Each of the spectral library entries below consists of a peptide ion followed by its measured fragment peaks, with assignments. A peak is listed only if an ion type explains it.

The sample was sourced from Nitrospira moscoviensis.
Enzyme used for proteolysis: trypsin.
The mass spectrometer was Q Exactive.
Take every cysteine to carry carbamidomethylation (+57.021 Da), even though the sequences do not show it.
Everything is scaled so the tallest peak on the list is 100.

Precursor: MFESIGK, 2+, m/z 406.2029
84.081 31 K-NH3 immonium
86.097 64 L/I immonium
104.053 100 M immonium
120.080 34 F immonium
129.102 40 y1-H2O
130.085 18 y1-NH3
147.112 22 y1
186.123 11 y2-H2O
204.133 40 y2
251.120 41 a2
317.217 11 y3
346.138 14 internal-FES-H2O
364.147 11 internal-FES
404.248 14 y4
533.288 10 y5
680.357 8 y6
Estimated probability: 99%

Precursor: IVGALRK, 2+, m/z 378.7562
72.081 5 V immonium
84.081 9 K-NH3 immonium
86.097 100 L/I immonium
129.102 13 y1-H2O
130.086 4 y1-NH3
228.133 20 internal-VGA
303.211 6 y2
416.296 15 y3
643.418 11 y6
Estimated probability: 85%